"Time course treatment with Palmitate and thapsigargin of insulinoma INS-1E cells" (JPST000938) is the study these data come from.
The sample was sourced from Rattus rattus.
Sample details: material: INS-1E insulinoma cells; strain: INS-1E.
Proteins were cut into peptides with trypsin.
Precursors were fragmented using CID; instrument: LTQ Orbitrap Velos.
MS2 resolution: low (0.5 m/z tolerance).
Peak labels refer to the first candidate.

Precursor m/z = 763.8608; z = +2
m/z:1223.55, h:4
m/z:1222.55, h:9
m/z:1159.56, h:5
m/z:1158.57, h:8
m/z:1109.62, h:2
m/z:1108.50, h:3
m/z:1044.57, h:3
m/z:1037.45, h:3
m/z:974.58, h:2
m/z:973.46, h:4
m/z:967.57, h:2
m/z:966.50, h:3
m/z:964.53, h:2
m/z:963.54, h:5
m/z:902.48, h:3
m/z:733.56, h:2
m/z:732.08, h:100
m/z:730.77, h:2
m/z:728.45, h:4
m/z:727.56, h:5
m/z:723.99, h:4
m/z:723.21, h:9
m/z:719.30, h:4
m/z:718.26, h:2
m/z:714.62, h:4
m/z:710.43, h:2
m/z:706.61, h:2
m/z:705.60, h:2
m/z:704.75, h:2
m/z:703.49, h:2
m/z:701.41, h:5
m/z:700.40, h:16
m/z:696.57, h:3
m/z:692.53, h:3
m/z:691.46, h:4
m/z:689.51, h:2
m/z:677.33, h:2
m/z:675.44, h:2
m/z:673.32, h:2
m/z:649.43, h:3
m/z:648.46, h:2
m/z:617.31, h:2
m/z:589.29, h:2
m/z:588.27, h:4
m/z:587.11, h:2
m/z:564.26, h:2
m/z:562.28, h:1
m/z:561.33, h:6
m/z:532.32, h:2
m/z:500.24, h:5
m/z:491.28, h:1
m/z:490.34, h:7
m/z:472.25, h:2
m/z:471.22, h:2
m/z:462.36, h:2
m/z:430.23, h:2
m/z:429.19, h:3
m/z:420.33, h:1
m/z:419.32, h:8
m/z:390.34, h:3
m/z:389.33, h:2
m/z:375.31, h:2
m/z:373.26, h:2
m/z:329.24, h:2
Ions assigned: 419.32 b1 | 420.33 b1 13C | 462.36 a2 | 472.25 b2-18 | 490.34 b2 | 491.28 b2 13C | 561.33 b3 | 562.28 b3 13C | 564.26 y4 | 963.54 b7 | 964.53 b7 13C | 966.50 y8 | 967.57 y8 13C | 1037.45 y9 | 1108.50 y10 | 1109.62 y10 13C
Peptide: (itraq8)-NAASDAEM(ox)NQR - probable
Modified residues: an iTRAQ 8-plex tag on the N-terminus and oxidation on M8
Formula: C52[13C]7H99N20[15N]O24S
Mass error: -1.8 ppm
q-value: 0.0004
Source protein: A-kinase anchor protein 13 (Akap13, F1M3G7)
Residues: 1532-1542
Measured neutral mass: 1525.707 Da
Order not shown by the fragments: S4-E7, M8-R11